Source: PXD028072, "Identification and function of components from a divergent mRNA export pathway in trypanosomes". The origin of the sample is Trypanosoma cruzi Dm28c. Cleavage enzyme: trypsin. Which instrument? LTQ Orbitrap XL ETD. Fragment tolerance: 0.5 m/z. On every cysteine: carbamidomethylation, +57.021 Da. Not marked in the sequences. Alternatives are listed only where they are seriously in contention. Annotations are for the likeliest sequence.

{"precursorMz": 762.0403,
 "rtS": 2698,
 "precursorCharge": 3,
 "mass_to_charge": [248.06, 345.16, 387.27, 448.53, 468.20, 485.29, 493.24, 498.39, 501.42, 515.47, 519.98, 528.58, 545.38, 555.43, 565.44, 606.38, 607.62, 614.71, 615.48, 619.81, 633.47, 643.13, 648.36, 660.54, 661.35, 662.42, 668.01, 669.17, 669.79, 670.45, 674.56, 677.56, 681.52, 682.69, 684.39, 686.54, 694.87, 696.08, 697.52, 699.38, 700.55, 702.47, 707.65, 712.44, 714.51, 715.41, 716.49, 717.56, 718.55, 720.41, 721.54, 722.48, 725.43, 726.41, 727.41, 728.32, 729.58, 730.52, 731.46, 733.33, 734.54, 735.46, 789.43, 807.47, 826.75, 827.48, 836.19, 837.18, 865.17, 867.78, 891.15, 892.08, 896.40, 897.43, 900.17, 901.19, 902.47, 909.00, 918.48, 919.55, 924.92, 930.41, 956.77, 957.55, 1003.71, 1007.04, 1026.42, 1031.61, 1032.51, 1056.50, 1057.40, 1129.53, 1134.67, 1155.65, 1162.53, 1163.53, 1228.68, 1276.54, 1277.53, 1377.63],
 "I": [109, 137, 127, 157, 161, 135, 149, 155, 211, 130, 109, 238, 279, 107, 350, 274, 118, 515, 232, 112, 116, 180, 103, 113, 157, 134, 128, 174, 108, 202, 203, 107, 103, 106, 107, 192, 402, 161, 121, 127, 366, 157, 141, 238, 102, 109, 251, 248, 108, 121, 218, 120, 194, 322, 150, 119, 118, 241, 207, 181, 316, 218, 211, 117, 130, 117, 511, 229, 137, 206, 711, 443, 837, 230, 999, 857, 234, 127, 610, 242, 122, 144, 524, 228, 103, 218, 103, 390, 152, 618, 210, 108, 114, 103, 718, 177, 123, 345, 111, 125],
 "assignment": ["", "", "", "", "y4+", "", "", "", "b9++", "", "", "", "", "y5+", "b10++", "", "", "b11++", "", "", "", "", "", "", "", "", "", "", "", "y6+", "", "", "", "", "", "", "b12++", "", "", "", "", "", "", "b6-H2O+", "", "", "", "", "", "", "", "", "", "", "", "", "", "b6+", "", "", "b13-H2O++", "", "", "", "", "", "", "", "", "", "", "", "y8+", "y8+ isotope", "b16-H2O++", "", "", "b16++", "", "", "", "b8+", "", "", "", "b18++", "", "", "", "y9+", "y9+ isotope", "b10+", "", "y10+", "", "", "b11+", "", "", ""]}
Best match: VRPFTEAEAQVCPEDSPVPR
Confidence: 99%
Mods: only the fixed ones | Calculated monoisotopic mass: 2283.0954 Da | Explained intensity: 28% | Cleavages seen: 10 of 19 | Species: Trypanosoma cruzi | Stretches of unproven order: V1-E6, A7-E8, P13-E14, P17-V18, P19-R20